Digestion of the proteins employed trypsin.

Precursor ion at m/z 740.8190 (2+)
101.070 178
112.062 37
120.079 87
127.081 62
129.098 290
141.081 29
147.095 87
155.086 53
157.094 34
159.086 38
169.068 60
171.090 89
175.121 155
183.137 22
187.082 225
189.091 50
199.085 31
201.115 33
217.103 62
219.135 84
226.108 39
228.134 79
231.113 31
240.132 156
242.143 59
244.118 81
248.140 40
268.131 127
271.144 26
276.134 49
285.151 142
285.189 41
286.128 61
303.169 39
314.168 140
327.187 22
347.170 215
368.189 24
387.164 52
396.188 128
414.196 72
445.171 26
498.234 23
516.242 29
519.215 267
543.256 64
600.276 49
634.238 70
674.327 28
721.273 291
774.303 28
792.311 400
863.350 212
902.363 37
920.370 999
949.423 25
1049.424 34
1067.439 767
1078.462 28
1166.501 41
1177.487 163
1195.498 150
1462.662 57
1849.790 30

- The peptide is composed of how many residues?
  It contains 15 residues.

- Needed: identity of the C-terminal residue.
  That is arginine (R).

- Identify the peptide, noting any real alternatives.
  1) EGVQFGAASDGDGDR: very strong, 99%

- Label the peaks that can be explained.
  920.370 is y10, 1067.439 is y11, 792.311 is y8, 721.273 is y7, 519.215 is y5, 347.170 is y3, 863.350 is y9, 101.070 is Q immonium, 1177.487 is y12-H2O, 175.121 is y1, 1195.498 is y12, 396.188 is b4-H2O, 268.131 is b3-H2O, 120.079 is F immonium, 228.134 is int(VQ), 414.196 is b4, 634.238 is y6, 543.256 is b5-H2O, 600.276 is b6-H2O, 276.134 is int(QF), 248.140 is int(QF-CO), 902.363 is y10-H2O, 1049.424 is y11-H2O, 774.303 is y8-H2O, 445.171 is y4-NH3